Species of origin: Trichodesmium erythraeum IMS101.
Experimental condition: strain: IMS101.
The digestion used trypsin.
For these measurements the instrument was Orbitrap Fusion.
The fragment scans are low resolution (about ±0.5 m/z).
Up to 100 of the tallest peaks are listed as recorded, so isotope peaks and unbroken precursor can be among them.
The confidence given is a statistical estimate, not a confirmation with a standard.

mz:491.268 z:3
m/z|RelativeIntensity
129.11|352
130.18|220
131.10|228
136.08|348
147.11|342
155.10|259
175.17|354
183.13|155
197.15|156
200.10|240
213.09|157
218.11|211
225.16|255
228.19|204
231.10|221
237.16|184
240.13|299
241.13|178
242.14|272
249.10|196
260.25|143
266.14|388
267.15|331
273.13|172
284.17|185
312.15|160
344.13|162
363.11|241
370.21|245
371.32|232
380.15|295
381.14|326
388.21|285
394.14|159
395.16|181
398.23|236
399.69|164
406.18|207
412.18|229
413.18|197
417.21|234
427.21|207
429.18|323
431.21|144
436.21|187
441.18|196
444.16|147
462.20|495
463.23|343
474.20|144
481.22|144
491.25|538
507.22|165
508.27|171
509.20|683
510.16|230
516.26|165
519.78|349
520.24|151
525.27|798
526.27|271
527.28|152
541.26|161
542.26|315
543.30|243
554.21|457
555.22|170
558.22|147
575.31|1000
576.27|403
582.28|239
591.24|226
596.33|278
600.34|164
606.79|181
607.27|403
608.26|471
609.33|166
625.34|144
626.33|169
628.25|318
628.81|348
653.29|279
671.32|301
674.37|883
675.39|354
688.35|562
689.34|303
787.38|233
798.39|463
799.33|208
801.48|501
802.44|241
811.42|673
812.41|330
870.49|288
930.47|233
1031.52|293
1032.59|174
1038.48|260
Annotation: 147.11 (y1) | 260.25 (y2) | 388.21 (y3) | 525.27 (y4) | 688.35 (y5) | 801.48 (y6) | 930.47 (y7) | 1031.52 (y8) | 516.26 (y8++) | 370.21 (b3) | 441.18 (b4) | 542.26 (b5) | 671.32 (b6) | 474.20 (b8++) | 129.11 (y1-H2O) | 225.16 (b2-NH3) | 242.14 (b2 or y2-H2O) | 606.79 (b10++ or y10-H2O++) | 136.08 (Y immonium) | 526.27 (y4 M+1) | 689.34 (y5 M+1) | 802.44 (y6 M+1) | 1032.59 (y8 M+1)
Shortlist:
1) IQQATELYHQIK - 99%
Elemental formula: C66H106N18O20; Intensity explained: 25%; Bond coverage: 9 of 11; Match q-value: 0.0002; Species: Trichodesmium erythraeum; Measured neutral mass: 1470.782 Da